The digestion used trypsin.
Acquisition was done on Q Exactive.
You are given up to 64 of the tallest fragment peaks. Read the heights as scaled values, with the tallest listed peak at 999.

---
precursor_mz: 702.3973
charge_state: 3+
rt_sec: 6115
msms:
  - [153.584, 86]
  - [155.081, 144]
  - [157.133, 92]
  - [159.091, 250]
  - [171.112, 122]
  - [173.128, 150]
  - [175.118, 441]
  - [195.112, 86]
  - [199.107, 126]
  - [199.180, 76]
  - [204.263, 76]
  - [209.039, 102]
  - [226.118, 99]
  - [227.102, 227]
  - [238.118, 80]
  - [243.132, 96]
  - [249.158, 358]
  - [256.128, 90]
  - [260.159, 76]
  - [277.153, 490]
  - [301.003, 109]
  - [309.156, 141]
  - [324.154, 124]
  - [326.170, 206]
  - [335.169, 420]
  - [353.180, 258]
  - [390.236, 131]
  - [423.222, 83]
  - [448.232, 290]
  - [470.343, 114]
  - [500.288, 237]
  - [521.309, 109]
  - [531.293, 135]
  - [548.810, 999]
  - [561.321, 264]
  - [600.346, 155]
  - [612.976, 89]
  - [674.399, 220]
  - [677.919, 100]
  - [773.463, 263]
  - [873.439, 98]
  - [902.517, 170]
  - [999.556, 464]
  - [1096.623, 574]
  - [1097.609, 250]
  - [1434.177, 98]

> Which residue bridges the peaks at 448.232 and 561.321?
The observed gap, 113.089, agrees with the residue mass of leucine or isoleucine (L/I), 113.084.

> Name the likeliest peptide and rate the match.
  YLLAPGPTPVPPEVLLAMAR (near certain)

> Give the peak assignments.
155.081 (PG internal); 171.112 (PT-CO internal); 175.118 (y1); 195.112 (PP internal); 199.107 (PT internal); 226.118 (APG internal); 227.102 (PE internal); 238.118 (GPT-H2O internal); 249.158 (a2); 256.128 (GPT internal); 277.153 (b2); 324.154 (PPE internal); 326.170 (PEV internal); 353.180 (PGPT internal); 390.236 (b3); 423.222 (VPPE internal); 448.232 (y4); 500.288 (y9²⁺); 548.810 (y10²⁺); 561.321 (y5); 674.399 (y6); 773.463 (y7); 902.517 (y8); 999.556 (y9); 1096.623 (y10)